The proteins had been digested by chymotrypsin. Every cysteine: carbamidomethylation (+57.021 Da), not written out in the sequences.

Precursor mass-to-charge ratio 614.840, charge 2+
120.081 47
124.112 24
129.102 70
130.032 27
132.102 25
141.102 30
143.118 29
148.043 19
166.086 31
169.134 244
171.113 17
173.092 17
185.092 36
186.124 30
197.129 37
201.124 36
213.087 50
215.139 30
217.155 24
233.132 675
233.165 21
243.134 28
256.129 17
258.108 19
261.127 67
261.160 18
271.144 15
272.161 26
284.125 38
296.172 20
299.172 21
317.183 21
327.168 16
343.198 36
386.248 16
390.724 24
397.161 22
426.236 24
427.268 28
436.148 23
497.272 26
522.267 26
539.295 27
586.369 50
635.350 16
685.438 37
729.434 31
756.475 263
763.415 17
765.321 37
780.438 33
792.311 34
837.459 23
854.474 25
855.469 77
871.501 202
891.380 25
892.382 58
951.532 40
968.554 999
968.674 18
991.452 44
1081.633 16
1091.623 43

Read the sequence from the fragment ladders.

The neutral mass of the precursor (m/z 614.840, 2+) is 1227.665 Da.

y series, reading in from the C-terminus, initial value water plus a proton (19.018):
y1 132.102: +113.084 = L/I
y3 317.183: +185.081 = a gap (could be A + N, or G + Q, in either order)
y5 586.369: +269.186 = a gap (could be L/I + R, in either order)
y6 685.438: +99.069 = V
y7 756.475: +71.037 = A
y8 871.501: +115.026 = D
y9 968.554: +97.053 = P
y10 1081.633: +113.079 = L/I
Gap from the last y ion to MH+: 147.04 = M(+15.99)

So far the sequence reads M[Oxidation]LPDAV<gap 269.186><gap 185.081>L, with masses in place of the unread parts. L is written for L/I.

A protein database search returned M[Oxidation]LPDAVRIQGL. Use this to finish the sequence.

269.186 Da is RI, whose residues add up to 269.185.
185.081 Da is QG, whose residues add up to 185.080.
Peptide mass: 1227.665 Da (calculated).

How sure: 99%
Assigned peaks: 968.554 -> y9+, 233.132 -> a2+, 756.475 -> y7+, 871.501 -> y8+, 261.127 -> b2+, 213.087 -> int. PD, 586.369 -> y5+, 951.532 -> y9-NH3+, 284.125 -> int. PDA, 197.129 -> b2-CH4SO+, 685.438 -> y6+, 185.092 -> int. PD-CO, 539.295 -> int. PDAVR, 854.474 -> y8-NH3+, 132.102 -> y1+, 299.172 -> y3-H2O+, 317.183 -> y3+, 171.113 -> y2-H2O+, 1081.633 -> y10+